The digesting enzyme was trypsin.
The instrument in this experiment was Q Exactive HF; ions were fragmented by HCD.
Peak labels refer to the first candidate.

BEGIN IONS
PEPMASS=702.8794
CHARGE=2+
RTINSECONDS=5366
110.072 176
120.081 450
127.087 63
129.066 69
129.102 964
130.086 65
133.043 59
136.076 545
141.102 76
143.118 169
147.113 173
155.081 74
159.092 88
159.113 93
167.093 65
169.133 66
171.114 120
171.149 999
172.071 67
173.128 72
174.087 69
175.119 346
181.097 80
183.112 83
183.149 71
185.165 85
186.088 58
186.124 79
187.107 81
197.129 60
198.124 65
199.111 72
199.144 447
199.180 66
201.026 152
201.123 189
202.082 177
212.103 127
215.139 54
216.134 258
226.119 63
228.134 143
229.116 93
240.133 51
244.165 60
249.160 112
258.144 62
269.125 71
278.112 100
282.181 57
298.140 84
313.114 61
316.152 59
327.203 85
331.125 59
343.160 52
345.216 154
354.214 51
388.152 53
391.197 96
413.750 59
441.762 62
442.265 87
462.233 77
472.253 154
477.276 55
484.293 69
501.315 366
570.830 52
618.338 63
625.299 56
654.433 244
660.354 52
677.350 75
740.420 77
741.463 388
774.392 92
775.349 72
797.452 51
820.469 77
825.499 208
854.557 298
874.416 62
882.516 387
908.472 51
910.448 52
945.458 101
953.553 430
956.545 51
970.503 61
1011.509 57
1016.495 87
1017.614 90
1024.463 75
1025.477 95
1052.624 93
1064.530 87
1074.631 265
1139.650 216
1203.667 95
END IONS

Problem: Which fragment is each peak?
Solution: 175.119 y1 +R | 654.433 y6 | 741.463 y7 +S | 854.557 y8 +L | 1017.614 y9 +Y | 1074.631 y10 +G | 1203.667 y11 +E | 202.082 b2 +NS | 331.125 b3 +E | 388.152 b4 +G | 313.114 b3-H2O | 174.087 a2 | 136.076 Y immonium

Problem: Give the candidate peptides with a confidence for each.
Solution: {"NSEGYLSPLVAVR": "almost certain"}